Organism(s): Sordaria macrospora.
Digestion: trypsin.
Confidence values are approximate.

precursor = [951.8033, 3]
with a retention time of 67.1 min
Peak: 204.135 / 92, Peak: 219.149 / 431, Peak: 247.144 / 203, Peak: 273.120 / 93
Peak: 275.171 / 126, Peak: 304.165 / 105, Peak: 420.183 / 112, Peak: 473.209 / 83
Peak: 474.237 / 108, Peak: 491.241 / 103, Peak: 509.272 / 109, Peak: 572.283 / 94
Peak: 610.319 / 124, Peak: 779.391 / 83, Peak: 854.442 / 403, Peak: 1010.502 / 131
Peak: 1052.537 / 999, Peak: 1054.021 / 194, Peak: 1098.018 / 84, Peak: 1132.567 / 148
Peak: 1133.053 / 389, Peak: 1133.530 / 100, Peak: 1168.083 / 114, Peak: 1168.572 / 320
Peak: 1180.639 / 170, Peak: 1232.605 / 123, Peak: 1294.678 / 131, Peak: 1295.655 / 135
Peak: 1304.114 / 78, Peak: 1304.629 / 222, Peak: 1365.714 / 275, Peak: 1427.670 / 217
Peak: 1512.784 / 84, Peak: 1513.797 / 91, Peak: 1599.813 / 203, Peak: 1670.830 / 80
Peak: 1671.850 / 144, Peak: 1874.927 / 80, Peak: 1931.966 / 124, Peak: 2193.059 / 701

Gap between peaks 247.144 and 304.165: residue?
They sit 57.021 apart, and that matches glycine (G) (residue mass 57.021).

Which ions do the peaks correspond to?
204.135,y2
219.149,a2
247.144,b2
273.120,internal-GSGA
275.171,y3
304.165,b3
509.272,y5
572.283,b7-H2O
610.319,y6
854.442,y8
1052.537,y10
1180.639,y11
1294.678,y12
1304.114,y28++
1365.714,y13
1512.784,y14
1513.797,y14 iso1
1599.813,y15
1874.927,y18
1931.966,y19
2193.059,y22

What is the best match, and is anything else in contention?
VFGSGAAASSSGGFASFANKPTPFTSFAGK
How sure: 99%
Alternative assignments: nothing close

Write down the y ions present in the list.
y2, y3, y5, y6, y8, y10, y11, y12, y13, y14, y15, y18, y19, y22 and y28.

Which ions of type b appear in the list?
b2 and b3.